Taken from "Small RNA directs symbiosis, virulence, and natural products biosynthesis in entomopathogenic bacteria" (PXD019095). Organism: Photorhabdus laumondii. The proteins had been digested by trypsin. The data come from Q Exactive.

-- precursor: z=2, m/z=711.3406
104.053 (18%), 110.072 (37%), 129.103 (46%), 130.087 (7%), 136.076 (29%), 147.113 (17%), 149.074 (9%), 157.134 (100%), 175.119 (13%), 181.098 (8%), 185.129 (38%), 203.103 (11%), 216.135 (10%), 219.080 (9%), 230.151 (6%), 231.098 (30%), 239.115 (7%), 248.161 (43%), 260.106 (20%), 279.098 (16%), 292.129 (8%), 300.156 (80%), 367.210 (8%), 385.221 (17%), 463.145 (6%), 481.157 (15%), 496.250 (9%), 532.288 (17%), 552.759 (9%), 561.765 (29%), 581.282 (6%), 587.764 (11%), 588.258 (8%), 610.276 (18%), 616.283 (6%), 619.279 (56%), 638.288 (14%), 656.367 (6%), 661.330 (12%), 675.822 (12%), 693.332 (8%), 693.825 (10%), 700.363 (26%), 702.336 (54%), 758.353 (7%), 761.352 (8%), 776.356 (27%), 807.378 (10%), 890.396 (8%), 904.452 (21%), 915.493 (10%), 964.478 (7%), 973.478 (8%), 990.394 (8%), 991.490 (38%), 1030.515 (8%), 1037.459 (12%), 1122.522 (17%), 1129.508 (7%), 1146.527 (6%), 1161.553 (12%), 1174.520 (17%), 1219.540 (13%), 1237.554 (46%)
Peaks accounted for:
mz,ion
147.113,y1
248.161,y2
385.221,y3
532.288,y4
661.330,y5
776.356,y6
904.452,y7
991.490,y8
496.250,y8++
1122.522,y9
561.765,y9++
1237.554,y10
619.279,y10++
675.822,y11++
185.129,b2
300.156,b3
761.352,b7
890.396,b8
1037.459,b9
1174.520,b10
587.764,b10++
638.288,b11++
129.103,y1-H2O
130.087,y1-NH3
230.151,y2-H2O
367.210,y3-H2O
758.353,y6-H2O
973.478,y8-H2O
552.759,y9-H2O++
1219.540,y10-H2O
610.276,y10-H2O++
157.134,a2
1146.527,a10
702.336,parent-H2O++
216.135,int(SK)
219.080,int(MS)
239.115,int(HT)
104.053,Imm-M
110.072,Imm-H
588.258,b10++ 13C
Candidate sequences:
#1 AIDMSKDEFHTK (almost certain)
Modifications: none; Intensity explained: 76%; Bond coverage: 11 of 11; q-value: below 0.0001; Protein: Multifunctional fusion protein (trpCF, A0A6L9JM73); Neutral mass: 1420.667 Da; Residues whose order the peaks leave open: none
Another precursor seems to contribute: MQMDSKPEALDR [z=2] - y1 175.119, b2 260.106, y6 700.363, y8 915.493, y9 1030.515, y10 1161.553